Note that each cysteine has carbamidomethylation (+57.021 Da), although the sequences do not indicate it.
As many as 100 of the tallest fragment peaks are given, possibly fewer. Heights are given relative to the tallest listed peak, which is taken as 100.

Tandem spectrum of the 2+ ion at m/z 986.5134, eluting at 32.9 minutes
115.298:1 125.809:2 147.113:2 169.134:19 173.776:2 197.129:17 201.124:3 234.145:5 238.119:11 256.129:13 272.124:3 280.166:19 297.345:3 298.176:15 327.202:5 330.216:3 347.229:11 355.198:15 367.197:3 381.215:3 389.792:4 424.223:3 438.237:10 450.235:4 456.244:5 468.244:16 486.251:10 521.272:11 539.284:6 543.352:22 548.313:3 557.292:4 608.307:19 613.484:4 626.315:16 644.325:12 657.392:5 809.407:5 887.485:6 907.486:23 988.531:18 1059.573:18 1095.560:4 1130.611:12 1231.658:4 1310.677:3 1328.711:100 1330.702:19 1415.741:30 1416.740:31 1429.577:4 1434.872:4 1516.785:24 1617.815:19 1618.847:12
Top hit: ASPVTTSPTAATTQ(deam)NPVLSK - 95%
Modifications: deamidation on Q14; Cleavages seen: 16 of 19; From protein: Ligand-dependent corepressor (LCOR, Q96JN0); Residues: 36-55; Order taken from the database: A1-S2, T13-Q14, P16-V17
Labelled peaks: {"y(1)": 147.113, "int. PV-28": 169.134, "int. PV": 197.129, "int. VT": 201.124, "y(2)": 234.145, "b(3)-18": 238.119, "b(3)": 256.129, "int. PVT-18": 280.166, "int. PVT": 298.176, "a(4)": 327.202, "y(3)": 347.229, "b(4)": 355.198, "b(5)-18": 438.237, "b(5)": 456.244, "b(6)-18": 539.284, "y(5)": 543.352, "b(6)": 557.292, "b(7)-18": 626.315, "b(7)": 644.325, "y(6)": 657.392, "y(8)": 887.485, "y(18)^2": 907.486, "y(9)": 988.531, "y(10)": 1059.573, "y(11)": 1130.611, "y(12)": 1231.658, "y(13)": 1328.711, "y(14)": 1415.741, "y(14) isotope": 1416.740, "y(15)": 1516.785, "y(16)": 1617.815}

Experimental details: The specimen is from Homo sapiens. Digestion: trypsin. Method used for fragmentation: HCD.